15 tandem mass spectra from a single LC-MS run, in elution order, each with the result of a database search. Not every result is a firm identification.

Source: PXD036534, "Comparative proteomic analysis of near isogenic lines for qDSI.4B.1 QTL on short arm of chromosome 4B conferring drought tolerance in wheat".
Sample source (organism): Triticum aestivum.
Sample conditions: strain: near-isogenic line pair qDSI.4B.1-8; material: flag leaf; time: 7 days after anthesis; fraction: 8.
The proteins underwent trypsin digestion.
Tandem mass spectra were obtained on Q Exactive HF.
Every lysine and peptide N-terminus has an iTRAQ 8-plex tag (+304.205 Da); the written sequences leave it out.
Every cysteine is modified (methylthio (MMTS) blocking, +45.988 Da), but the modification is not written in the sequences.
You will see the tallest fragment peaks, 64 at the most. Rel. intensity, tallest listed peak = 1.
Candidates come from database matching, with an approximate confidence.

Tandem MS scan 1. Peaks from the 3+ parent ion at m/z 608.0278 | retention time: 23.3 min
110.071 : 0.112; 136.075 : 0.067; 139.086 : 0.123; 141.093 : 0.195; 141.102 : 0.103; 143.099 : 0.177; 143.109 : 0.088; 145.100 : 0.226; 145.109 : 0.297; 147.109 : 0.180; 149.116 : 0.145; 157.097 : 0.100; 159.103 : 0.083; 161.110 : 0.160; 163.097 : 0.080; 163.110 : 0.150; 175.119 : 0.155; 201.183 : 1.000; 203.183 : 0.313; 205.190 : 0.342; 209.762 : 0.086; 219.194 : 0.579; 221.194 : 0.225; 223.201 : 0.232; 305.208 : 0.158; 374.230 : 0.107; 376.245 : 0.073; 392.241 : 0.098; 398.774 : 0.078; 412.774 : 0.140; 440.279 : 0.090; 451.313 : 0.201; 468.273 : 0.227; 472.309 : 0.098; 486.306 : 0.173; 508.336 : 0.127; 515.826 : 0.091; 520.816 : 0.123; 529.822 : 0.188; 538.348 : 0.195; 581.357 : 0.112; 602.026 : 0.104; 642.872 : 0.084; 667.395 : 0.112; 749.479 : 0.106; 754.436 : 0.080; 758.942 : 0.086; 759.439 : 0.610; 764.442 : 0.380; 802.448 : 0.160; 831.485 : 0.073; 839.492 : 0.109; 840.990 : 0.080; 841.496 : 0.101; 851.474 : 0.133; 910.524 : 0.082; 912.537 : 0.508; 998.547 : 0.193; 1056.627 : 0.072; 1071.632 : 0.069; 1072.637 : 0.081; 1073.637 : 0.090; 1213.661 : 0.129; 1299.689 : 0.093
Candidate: SKFSPESK
Match confidence: 0.90
Bonds covered: 7 of 7
Matched peaks:
| m/z | ion |
|---|---|
| 392.241 | b1 |
| 412.774 | b2++ |
| 451.313 | y1 |
| 486.306 | b3++ |
| 520.816 | b4-H2O++ |
| 529.822 | b4++ |
| 538.348 | y2 |
| 602.026 | parent-H2O+++ |
| 642.872 | b6++ |
| 667.395 | y3 |
| 764.442 | y4 |
| 851.474 | y5 |
| 998.547 | y6 |

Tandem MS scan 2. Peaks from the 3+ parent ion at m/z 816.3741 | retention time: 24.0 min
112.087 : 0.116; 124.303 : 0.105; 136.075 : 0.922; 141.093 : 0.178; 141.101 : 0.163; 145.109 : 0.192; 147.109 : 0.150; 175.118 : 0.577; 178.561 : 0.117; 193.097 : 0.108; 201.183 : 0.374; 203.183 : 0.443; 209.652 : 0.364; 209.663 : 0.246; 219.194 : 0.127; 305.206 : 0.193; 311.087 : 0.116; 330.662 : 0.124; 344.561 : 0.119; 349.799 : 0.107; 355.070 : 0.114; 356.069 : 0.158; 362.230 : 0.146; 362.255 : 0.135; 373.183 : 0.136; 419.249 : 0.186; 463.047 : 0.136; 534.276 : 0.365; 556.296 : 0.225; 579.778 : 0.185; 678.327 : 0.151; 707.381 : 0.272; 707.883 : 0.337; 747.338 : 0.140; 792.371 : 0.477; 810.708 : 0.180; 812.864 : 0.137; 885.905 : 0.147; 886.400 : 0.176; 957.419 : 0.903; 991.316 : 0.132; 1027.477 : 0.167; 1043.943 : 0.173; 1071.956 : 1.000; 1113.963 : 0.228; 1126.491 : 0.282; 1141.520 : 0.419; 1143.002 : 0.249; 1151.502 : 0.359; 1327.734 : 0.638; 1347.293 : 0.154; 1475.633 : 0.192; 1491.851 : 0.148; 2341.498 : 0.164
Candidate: GGDGSGGYGGGYGGGGGGGWGGQRR
Match confidence: 0.90
Bonds covered: 8 of 24
Matched peaks:
| m/z | ion |
|---|---|
| 112.087 | immonium R-NH3 |
| 136.075 | immonium Y |
| 175.118 | y1 |
| 362.230 | b1 |
| 419.249 | b2 |
| 534.276 | b3 |
| 556.296 | y5-NH3 |
| 579.778 | y13++ |
| 678.327 | b5 |
| 792.371 | b7 |
| 810.708 | parent-NH3+++ |
| 957.419 | y22++ |
| 1027.477 | y11-NH3 |
| 1126.491 | b11 |
| 1141.520 | y13-NH3 |
| 1475.633 | y17-NH3 |

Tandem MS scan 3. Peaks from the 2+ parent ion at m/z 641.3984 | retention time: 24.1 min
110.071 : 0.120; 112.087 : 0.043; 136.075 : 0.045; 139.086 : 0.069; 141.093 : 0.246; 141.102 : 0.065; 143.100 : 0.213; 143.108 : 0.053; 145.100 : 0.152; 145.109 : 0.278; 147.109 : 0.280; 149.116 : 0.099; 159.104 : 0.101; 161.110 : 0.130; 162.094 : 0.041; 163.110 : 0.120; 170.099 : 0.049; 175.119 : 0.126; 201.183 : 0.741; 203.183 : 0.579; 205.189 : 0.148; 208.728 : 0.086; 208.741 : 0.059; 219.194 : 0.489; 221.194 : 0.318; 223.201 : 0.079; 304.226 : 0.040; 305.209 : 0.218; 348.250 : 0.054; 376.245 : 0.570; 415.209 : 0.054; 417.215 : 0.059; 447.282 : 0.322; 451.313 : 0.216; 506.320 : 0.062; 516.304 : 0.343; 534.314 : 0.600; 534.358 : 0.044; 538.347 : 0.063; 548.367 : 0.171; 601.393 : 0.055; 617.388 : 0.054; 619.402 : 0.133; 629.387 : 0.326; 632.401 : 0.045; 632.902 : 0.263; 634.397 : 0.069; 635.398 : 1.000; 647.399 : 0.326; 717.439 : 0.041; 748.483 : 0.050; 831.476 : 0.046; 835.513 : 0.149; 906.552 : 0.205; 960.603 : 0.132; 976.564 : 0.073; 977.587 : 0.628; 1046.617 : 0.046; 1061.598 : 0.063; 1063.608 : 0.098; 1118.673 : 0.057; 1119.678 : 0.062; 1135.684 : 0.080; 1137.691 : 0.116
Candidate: AASIPSK
Match confidence: 0.90
Bonds covered: 6 of 6
Matched peaks:
| m/z | ion |
|---|---|
| 305.209 | intact tag |
| 348.250 | a1 |
| 376.245 | b1 |
| 447.282 | b2 |
| 451.313 | y1 |
| 506.320 | a3 |
| 516.304 | b3-H2O |
| 534.314 | b3 |
| 538.347 | y2 |
| 617.388 | y3-H2O |
| 619.402 | a4 |
| 629.387 | b4-H2O |
| 635.398 | y3 |
| 647.399 | b4 |
| 748.483 | y4 |
| 831.476 | b6 |
| 835.513 | y5 |
| 906.552 | y6 |

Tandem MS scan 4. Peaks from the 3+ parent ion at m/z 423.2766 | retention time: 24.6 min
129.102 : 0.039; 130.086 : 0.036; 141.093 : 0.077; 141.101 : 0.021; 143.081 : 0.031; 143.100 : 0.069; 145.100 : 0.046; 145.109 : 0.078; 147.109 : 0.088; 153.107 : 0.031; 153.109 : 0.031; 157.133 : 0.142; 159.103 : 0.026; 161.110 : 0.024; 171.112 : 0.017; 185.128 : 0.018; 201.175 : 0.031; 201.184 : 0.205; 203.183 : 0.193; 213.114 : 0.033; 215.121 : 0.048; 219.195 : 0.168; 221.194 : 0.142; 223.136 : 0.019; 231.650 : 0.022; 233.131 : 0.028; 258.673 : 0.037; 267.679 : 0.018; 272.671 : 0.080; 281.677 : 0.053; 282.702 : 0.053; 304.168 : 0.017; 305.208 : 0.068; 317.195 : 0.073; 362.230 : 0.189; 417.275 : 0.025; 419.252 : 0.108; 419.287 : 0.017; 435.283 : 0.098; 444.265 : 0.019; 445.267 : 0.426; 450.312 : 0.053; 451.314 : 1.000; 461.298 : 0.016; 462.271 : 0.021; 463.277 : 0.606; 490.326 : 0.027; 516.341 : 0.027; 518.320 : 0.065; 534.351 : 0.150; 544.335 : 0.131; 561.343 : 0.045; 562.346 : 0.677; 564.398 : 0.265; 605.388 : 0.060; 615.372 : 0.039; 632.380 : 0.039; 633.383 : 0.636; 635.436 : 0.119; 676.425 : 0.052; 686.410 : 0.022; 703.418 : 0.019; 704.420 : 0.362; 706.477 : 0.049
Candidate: VASAALK
Match confidence: 0.60
Matched peaks:
| m/z | ion |
|---|---|
| 143.081 | int. AA |
| 157.133 | int. AL-CO |
| 185.128 | int. AL |
| 282.702 | y2++ |
| 305.208 | intact tag |
| 417.275 | parent-H2O+++ |
| 451.314 | y1 |
| 534.351 | a3 |
| 544.335 | b3-H2O |
| 562.346 | b3 |
| 564.398 | y2 |
| 605.388 | a4 |
| 615.372 | b4-H2O |
| 633.383 | b4 |
| 635.436 | y3 |
| 676.425 | a5 |
| 686.410 | b5-H2O |
| 704.420 | b5 |
| 706.477 | y4 |

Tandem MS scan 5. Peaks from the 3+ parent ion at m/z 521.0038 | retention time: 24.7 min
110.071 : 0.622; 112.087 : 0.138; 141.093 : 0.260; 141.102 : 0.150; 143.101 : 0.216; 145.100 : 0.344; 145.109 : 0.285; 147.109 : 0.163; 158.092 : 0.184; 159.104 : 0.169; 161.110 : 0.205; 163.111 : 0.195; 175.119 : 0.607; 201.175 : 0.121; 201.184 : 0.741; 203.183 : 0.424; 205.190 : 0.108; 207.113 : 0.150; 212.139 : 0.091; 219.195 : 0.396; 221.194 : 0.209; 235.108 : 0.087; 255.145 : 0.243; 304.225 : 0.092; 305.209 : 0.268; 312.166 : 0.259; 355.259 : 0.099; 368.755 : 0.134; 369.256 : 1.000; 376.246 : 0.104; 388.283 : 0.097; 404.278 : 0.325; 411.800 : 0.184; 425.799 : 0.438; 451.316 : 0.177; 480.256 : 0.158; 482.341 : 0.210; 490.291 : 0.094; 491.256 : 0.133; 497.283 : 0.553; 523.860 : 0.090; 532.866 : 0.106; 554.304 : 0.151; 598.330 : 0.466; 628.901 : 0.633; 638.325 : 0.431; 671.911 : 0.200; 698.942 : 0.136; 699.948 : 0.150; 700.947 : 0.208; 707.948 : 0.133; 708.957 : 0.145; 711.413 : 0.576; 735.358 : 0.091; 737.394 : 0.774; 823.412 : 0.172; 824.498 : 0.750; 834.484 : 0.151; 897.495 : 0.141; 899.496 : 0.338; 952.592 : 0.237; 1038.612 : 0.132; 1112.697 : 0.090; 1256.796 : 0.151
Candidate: KIITPAGPR
Match confidence: 0.80
Matched peaks:
| m/z | ion |
|---|---|
| 112.087 | immonium R-NH3 |
| 158.092 | y1-NH3 |
| 175.119 | y1 |
| 255.145 | y2-NH3 |
| 305.209 | intact tag |
| 312.166 | y3-NH3 |
| 369.256 | b1++ |
| 425.799 | b2++ |
| 480.256 | y5-NH3 |
| 482.341 | b3++ |
| 497.283 | y5 |
| 523.860 | b4-H2O++ |
| 532.866 | b4++ |
| 598.330 | y6 |
| 711.413 | y7 |
| 824.498 | y8 |

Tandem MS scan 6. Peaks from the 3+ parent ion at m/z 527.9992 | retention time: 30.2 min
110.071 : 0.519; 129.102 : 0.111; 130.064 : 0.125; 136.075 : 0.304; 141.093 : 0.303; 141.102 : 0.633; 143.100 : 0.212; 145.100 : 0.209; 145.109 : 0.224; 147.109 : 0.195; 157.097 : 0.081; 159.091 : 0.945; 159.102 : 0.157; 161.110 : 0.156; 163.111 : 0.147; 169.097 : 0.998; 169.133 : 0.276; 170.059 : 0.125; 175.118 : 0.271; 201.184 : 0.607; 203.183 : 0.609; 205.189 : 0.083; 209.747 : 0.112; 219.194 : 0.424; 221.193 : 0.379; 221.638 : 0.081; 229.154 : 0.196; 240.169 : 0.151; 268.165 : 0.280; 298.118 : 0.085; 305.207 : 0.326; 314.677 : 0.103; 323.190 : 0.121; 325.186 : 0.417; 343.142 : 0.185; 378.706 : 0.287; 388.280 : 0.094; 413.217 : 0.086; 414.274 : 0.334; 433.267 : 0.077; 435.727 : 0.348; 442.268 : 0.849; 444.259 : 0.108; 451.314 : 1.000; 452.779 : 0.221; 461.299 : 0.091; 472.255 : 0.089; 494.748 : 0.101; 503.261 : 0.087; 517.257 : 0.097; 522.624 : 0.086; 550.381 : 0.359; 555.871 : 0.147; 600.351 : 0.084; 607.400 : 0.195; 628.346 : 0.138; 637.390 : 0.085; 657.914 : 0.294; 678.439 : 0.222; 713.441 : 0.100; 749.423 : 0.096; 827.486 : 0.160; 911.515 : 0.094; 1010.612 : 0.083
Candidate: none found

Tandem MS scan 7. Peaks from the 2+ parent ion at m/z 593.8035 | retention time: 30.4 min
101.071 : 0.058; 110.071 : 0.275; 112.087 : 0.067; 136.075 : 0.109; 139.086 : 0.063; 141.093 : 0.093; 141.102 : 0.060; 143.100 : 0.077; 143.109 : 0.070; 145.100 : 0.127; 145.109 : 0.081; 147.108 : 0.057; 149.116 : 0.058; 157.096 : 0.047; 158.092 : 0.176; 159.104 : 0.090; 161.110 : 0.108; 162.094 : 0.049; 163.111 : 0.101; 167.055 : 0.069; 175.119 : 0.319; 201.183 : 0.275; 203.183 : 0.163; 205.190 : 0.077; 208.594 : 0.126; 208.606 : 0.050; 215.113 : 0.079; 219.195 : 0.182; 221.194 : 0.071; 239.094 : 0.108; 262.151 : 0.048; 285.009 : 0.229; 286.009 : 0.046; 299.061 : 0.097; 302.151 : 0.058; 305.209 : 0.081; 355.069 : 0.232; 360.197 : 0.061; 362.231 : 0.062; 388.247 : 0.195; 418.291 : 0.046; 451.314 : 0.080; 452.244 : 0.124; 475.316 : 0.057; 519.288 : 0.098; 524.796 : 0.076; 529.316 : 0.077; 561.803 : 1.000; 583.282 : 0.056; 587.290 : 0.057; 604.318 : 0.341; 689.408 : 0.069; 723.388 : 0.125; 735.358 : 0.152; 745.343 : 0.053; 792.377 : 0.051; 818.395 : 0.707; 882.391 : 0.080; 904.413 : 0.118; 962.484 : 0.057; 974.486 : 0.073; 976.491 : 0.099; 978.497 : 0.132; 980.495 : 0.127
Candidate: M(+15.99)MPFGAGR
Match confidence: 0.60
Matched peaks:
| m/z | ion |
|---|---|
| 112.087 | immonium R-NH3 |
| 158.092 | y1-NH3 |
| 175.119 | y1 |
| 215.113 | y2-NH3 |
| 305.209 | intact tag |
| 360.197 | y4 |
| 452.244 | b1 |
| 519.288 | b2-CH4SO |
| 561.803 | parent-CH4SO++ |
| 583.282 | b2 |
| 587.290 | y6-NH3 |
| 604.318 | y6 |
| 735.358 | y7 |

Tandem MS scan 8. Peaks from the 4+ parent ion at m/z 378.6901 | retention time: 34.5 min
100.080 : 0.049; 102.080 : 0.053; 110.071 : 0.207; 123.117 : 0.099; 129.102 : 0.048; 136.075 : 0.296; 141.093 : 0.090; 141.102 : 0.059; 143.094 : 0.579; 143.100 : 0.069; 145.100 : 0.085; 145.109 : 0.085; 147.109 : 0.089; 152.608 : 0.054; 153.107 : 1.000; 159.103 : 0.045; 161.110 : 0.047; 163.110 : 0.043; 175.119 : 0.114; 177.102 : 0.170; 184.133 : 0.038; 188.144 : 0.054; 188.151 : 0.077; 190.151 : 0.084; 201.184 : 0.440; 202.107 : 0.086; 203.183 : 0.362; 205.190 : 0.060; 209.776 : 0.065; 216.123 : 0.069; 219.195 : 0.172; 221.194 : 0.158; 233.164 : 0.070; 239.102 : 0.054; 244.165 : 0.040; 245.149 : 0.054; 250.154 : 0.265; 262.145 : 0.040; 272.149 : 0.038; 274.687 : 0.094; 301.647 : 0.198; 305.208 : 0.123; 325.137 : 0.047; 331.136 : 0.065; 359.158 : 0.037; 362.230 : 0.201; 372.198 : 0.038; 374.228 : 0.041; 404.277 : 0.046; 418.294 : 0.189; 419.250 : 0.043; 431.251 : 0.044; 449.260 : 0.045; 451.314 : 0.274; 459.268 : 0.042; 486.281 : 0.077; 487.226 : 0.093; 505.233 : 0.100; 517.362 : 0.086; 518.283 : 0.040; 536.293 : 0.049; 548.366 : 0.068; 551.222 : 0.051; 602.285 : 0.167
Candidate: not identified

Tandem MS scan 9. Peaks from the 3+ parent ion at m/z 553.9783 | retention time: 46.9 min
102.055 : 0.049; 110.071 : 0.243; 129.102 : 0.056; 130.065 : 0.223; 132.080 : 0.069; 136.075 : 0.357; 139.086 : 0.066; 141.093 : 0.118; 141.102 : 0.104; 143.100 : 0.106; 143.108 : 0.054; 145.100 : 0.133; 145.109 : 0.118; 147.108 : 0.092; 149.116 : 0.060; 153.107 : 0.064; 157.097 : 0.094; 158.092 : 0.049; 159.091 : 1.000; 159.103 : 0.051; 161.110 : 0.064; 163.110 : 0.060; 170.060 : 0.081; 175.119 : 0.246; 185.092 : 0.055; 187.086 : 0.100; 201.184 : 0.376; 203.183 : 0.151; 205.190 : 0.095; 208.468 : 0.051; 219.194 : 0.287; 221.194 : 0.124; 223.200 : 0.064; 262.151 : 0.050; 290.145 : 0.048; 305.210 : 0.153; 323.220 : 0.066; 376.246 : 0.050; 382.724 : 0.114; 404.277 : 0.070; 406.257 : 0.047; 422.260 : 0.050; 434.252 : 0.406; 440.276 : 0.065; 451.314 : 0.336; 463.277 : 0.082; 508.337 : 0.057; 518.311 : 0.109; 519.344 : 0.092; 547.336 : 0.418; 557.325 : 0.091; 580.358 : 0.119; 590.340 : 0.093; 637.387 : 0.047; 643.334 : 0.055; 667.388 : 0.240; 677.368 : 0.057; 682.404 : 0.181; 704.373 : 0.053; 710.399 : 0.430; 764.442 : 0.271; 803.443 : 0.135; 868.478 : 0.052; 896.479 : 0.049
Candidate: ELYWPSEK
Match confidence: 0.98
Bonds covered: 7 of 7 | From protein: NAD-dependent epimerase/dehydratase domain-containing protein (LOC123183154, A0A0C4BIT2)
Matched peaks:
| m/z | ion |
|---|---|
| 102.055 | immonium E |
| 136.075 | immonium Y |
| 157.097 | int. PS-CO |
| 159.091 | immonium W |
| 185.092 | int. PS |
| 305.210 | intact tag |
| 382.724 | y4++ |
| 406.257 | a1 |
| 434.252 | b1 |
| 451.314 | y1 |
| 519.344 | a2 |
| 547.336 | b2 |
| 580.358 | y2 |
| 667.388 | y3 |
| 682.404 | a3 |
| 710.399 | b3 |
| 764.442 | y4 |
| 868.478 | a4 |
| 896.479 | b4 |

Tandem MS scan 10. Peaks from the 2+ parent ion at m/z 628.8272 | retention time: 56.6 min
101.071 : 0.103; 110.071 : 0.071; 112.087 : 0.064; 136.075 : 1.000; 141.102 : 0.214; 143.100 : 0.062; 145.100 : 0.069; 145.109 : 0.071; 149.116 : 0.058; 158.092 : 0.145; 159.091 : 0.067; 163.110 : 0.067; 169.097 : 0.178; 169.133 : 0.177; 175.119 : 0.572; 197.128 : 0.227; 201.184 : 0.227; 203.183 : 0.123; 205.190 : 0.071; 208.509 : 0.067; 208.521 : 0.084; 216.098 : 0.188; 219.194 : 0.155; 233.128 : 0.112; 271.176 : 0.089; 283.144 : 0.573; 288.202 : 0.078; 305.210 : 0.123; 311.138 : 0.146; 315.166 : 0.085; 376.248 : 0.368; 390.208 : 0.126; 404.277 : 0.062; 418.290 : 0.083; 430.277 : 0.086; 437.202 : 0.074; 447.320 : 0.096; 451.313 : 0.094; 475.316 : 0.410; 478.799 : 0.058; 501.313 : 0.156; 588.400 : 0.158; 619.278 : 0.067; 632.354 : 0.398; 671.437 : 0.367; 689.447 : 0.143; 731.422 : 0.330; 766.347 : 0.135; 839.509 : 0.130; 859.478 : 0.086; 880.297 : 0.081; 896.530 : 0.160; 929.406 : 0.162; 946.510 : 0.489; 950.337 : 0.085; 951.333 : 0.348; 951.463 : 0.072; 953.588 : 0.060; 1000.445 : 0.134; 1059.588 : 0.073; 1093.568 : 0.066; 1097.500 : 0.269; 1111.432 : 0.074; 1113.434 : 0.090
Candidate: no reliable match
A peptide near this m/z would explain some peaks: AVITVPAYFNDSQR, charge 3, m/z 629.01; its peaks: y1 175.119, y3 390.208, b2 475.316, b3 588.400, y5 619.278, b4 689.447, y6 766.347, y7 929.406, y8 1000.445, y9 1097.500

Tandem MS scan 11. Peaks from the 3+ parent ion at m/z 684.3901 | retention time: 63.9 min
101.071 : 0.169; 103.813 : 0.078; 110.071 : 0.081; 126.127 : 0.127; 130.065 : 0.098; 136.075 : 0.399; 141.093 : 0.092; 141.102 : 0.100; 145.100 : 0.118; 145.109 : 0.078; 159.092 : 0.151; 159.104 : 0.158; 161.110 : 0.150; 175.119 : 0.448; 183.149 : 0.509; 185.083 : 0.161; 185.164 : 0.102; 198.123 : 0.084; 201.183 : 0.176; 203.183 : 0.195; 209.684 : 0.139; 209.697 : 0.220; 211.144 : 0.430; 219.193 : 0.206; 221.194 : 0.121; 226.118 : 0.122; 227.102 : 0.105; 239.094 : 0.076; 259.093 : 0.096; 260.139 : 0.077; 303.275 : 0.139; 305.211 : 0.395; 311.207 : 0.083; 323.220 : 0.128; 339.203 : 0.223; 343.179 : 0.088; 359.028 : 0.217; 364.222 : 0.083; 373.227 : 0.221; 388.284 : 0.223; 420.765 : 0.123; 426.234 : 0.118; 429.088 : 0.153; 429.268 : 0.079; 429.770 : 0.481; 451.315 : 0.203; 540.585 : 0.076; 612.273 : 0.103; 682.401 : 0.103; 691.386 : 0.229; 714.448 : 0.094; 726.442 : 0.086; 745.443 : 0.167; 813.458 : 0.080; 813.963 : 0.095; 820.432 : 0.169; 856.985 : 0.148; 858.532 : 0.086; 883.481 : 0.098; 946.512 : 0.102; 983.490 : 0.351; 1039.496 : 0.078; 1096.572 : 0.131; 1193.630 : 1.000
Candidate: unknown

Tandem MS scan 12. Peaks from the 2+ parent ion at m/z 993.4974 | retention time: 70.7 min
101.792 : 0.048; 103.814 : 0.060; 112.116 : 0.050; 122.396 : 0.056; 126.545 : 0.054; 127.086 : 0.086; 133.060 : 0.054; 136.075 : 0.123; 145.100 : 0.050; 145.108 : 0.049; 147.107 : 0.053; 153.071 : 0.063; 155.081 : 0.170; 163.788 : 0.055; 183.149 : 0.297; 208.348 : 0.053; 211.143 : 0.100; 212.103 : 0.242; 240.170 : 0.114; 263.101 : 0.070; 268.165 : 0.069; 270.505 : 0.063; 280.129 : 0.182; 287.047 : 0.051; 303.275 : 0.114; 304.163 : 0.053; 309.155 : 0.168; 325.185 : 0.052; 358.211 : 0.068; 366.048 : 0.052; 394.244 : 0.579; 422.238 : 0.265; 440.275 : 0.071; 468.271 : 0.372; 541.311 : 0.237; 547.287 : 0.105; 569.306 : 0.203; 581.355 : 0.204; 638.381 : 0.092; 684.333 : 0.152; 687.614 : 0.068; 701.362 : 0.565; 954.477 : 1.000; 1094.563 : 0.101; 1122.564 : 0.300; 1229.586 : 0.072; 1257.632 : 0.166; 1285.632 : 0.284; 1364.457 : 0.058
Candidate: unknown

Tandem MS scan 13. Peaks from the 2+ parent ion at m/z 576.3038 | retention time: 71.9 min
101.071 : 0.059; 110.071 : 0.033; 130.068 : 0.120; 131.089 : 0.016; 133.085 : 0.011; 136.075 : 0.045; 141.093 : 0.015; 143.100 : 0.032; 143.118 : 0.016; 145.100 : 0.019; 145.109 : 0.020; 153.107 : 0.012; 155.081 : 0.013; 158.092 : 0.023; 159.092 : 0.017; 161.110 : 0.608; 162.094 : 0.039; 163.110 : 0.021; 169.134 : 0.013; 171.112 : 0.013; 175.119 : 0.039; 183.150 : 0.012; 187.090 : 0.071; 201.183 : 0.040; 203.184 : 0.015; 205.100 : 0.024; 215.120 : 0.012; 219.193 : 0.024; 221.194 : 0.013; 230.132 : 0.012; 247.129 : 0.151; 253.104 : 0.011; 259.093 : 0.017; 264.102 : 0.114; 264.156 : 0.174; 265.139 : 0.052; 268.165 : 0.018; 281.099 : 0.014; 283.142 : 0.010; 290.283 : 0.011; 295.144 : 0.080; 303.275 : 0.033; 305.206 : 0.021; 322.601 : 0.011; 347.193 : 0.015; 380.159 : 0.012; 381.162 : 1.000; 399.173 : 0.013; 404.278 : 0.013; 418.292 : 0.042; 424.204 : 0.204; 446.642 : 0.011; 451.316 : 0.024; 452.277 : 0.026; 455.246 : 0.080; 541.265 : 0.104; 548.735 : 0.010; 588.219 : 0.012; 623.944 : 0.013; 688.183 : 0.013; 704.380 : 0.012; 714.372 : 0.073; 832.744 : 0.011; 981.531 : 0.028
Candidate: none found

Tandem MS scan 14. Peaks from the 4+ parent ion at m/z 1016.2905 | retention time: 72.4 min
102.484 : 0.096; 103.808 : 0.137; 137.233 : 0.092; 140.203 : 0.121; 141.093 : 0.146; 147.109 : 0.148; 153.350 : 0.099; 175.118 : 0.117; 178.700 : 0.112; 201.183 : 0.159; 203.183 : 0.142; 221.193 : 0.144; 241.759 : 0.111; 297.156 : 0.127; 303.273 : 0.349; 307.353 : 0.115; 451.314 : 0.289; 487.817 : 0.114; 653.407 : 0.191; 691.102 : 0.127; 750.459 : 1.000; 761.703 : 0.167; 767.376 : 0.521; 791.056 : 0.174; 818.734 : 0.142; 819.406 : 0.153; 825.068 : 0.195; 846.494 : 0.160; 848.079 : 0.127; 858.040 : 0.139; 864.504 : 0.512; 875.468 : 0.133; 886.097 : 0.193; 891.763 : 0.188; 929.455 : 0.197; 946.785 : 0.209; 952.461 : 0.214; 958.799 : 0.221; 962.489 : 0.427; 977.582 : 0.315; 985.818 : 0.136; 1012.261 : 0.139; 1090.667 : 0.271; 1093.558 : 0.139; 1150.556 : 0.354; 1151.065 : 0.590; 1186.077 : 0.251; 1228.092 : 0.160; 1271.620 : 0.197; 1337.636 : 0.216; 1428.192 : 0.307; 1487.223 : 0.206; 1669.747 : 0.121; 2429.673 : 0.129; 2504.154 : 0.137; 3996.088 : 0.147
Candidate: EREFPGQVLRYEDNFDATSNLSVIINPTTK
Match confidence: 0.90
Bonds covered: 11 of 29
Matched peaks:
| m/z | ion |
|---|---|
| 451.314 | y1 |
| 653.407 | y3 |
| 750.459 | y4 |
| 767.376 | b16+++ |
| 791.056 | b17+++ |
| 846.494 | y13++ |
| 864.504 | y5 |
| 891.763 | b20+++ |
| 929.455 | b21+++ |
| 962.489 | b13++ |
| 977.582 | y6 |
| 1090.667 | y7 |
| 1150.556 | b16++ |
| 1151.065 | b16++ 13C |
| 1186.077 | b17++ |
| 1228.092 | b18-NH3++ |
| 1428.192 | b22-H2O++ |

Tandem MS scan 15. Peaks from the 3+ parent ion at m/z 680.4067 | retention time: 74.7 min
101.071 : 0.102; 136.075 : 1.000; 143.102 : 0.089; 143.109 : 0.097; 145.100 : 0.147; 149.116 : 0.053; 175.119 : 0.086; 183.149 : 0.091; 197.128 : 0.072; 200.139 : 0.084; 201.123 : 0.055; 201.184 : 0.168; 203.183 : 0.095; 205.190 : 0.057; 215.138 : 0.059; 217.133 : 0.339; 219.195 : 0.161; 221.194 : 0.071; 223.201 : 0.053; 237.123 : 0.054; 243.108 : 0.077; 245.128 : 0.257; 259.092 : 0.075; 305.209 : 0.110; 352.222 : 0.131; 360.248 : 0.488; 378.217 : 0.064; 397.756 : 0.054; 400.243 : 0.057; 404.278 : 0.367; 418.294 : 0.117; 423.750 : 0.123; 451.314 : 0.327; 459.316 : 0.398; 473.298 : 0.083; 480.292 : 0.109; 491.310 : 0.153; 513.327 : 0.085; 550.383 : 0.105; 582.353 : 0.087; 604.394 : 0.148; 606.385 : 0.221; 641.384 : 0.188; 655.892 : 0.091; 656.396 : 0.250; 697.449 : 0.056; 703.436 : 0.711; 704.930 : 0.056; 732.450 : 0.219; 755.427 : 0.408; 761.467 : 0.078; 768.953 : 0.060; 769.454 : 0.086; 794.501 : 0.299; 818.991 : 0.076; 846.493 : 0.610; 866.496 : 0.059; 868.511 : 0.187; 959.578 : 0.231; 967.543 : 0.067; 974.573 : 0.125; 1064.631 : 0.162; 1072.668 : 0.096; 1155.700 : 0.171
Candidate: unknown